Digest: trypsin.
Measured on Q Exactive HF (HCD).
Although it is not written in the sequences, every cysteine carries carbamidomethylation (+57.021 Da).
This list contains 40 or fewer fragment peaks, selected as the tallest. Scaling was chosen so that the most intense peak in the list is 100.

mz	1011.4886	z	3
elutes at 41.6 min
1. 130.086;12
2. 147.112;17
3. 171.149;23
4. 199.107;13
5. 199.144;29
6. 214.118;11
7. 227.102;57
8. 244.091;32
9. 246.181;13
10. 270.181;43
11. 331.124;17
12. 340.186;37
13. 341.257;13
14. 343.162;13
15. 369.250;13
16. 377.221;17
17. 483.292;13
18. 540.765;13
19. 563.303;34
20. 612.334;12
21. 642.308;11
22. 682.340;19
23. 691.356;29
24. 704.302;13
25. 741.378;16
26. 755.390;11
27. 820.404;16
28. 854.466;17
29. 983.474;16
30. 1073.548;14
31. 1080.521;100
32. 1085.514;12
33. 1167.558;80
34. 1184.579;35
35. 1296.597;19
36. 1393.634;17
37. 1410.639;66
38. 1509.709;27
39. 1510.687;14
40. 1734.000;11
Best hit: VVAVNEELSDQPELVNESPYEGAWMVK (99%)
Mods: none; Formula: C134H206N32O46S; Monoisotopic mass: 3031.4485 Da; Error: -1.5 ppm; Intensity explained: 93%; Backbone bonds with an ion: 20 of 26; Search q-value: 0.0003; Residues the ladder does not order: S9-Q11, P12-L14, G22-A23
Labelled peaks:
* 130.086 = y1-NH3
* 147.112 = y1
* 171.149 = a2
* 199.107 = internal PE-CO
* 199.144 = b2
* 214.118 = internal VN
* 227.102 = internal PE
* 244.091 = internal NE
* 246.181 = y2
* 270.181 = b3
* 331.124 = internal SDQ
* 340.186 = internal PEL
* 341.257 = a4
* 343.162 = internal VNE
* 369.250 = b4
* 377.221 = y3
* 483.292 = b5
* 540.765 = y9++
* 563.303 = y4
* 612.334 = b6
* 682.340 = internal PELVNE
* 691.356 = y6
* 704.302 = internal PYEGAW
* 741.378 = b7
* 820.404 = y7
* 854.466 = b8
* 983.474 = y8
* 1080.521 = y9
* 1167.558 = y10
* 1184.579 = b11
* 1296.597 = y11
* 1393.634 = b13-NH3
* 1410.639 = y12
* 1509.709 = y13